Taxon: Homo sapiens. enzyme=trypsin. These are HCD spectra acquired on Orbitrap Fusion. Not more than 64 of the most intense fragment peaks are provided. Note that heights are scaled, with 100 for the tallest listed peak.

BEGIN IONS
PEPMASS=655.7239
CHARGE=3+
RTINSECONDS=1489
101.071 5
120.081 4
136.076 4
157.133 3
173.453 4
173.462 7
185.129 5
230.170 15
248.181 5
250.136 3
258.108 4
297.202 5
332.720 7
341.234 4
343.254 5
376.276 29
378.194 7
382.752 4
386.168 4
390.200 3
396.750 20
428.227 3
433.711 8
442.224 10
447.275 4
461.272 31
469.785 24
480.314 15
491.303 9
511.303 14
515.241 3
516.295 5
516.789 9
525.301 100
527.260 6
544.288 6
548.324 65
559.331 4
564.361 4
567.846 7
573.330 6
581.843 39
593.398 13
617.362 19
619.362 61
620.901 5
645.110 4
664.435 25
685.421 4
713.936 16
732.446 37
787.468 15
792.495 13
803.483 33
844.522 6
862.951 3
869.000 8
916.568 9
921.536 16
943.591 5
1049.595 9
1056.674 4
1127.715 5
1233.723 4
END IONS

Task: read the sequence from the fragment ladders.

The precursor ion at m/z 655.7239 carries charge 3+, so its neutral mass is 1964.150 Da.

Take water plus a proton (19.018) as the start and read the y series from the C-terminus:
y1 376.276: +357.258 = K(+229.16)
y2 491.303: +115.027 = D
y3 548.324: +57.021 = G
y4 619.362: +71.038 = A
y5 732.446: +113.084 = L/I
y6 803.483: +71.037 = A
y7 916.568: +113.085 = L/I
What remains between the final y ion and the whole peptide (MH+)? 1048.59 = a gap, not read here

b series, N-terminal residue first, counted from a proton (1.007):
b1 343.254: +342.247 = L/I with the terminal +229.16
b2 480.314: +137.060 = H
b3 593.398: +113.084 = L/I
b4 664.435: +71.037 = A
b5 792.495: +128.060 = Q
b6 921.536: +129.041 = E
b7 1049.595: +128.059 = Q
b9 1233.723: +184.128 = perhaps A + L/I (order unknown)

(+229.16)-LHLAQEQLALAGDK(+229.16), calculated mass 1964.146 Da, is the peptide that was matched. The masses do not tell L from I, so that choice is not read from the ladders.

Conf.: 99%
Ions assigned: y1 at 376.276; y2 at 491.303; y3 at 548.324; y4 at 619.362; y5 at 732.446; y6 at 803.483; y7 at 916.568; b1 at 343.254; b2 at 480.314; b3 at 593.398; b3 2+ at 297.202; b4 at 664.435; b4 2+ at 332.720; b5 at 792.495; b5 2+ at 396.750; b6 at 921.536; b6 2+ at 461.272; b7 at 1049.595; b7 2+ at 525.301; b8 2+ at 581.843; b9 at 1233.723; b9 2+ at 617.362; b7-H2O 2+ at 516.295; b7-NH3 2+ at 516.789; b8-NH3 2+ at 573.330; int(LA-CO) at 157.133; int(LA) at 185.129; int(QE) at 258.108; int(QEQ) at 386.168; imm Q at 101.071; cleaved tag at 230.170